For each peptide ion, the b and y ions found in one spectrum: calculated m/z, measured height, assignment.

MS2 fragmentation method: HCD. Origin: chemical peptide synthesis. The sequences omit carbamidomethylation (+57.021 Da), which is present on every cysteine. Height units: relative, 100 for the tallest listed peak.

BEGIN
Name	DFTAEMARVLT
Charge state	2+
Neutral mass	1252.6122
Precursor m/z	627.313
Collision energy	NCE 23
mz,rel. int.,ion
120.066,22,y1
233.150,36,y2
263.103,41,b2
332.218,6,y3
364.150,38,b3
410.223,2,y7²⁺
435.187,14,b4
461.708,86,b8²⁺
488.319,23,y4
496.266,24,y9²⁺
511.242,81,b9²⁺
559.356,35,y5
564.230,22,b5
567.784,34,b10²⁺
569.800,1,y10²⁺
690.397,45,y6
695.271,10,b6
766.308,6,b7
819.439,54,y7
890.476,43,y8
922.409,27,b8
991.524,34,y9
1021.477,100,b9
1134.561,19,b10
END

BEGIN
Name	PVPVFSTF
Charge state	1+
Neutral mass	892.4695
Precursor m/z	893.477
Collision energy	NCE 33
mz,rel. int.,ion
166.086,2,y1
197.128,100,b2
267.134,19,y2
294.181,19,b3
354.166,4,y3
393.250,17,b4
501.234,9,y4
540.318,8,b5
627.350,3,b6
697.356,57,y6
796.424,3,y7
END

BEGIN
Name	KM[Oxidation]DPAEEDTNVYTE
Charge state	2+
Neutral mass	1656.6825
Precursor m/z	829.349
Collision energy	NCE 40
mz,rel. int.,ion
148.060,57,y1
249.108,100,y2
276.138,7,b2
391.165,31,b3
409.173,5,b7²⁺
412.171,6,y3
466.687,4,b8²⁺
488.217,3,b4
517.211,7,b9²⁺
559.254,25,b5
574.232,2,b10²⁺
623.766,4,b11²⁺
688.297,30,b6
817.340,15,b7
932.367,14,b8
1033.414,9,b9
1147.457,19,b10
1246.526,3,b11
END

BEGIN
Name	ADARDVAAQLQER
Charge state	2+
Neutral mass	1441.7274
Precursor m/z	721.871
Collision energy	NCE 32
mz,rel. int.,ion
175.119,5,y1
432.220,1,y3
529.237,1,b5
628.839,100,y11²⁺
673.363,1,y5
744.400,3,y6
770.379,1,b8
815.437,4,y7
898.438,2,b9
914.505,3,y8
1011.522,2,b10
1029.532,3,y9
END

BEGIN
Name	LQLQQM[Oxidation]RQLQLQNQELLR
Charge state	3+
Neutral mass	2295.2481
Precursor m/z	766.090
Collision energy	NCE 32
mz,rel. int.,ion
175.119,19,y1
242.150,100,b2
355.234,15,b3
483.293,7,b4
521.777,7,b8²⁺
530.330,7,y4
642.348,8,b10²⁺
658.388,8,y5
769.942,8,y12²⁺
772.431,33,y6
843.459,18,y13²⁺
900.490,39,y7
907.489,31,y14²⁺
971.518,47,y15²⁺
1013.574,35,y8
1028.060,100,y16²⁺
1042.546,7,b8
1092.089,6,y17²⁺
1141.632,17,y9
END

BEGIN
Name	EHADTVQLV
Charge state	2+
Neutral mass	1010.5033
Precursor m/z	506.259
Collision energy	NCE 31
mz,rel. int.,ion
118.086,32,y1
231.170,59,y2
267.109,27,b2
327.148,9,b6²⁺
338.146,16,b3
359.229,2,y3
391.177,5,b7²⁺
453.173,17,b4
554.221,71,b5
653.289,93,b6
781.348,100,b7
894.432,12,b8
END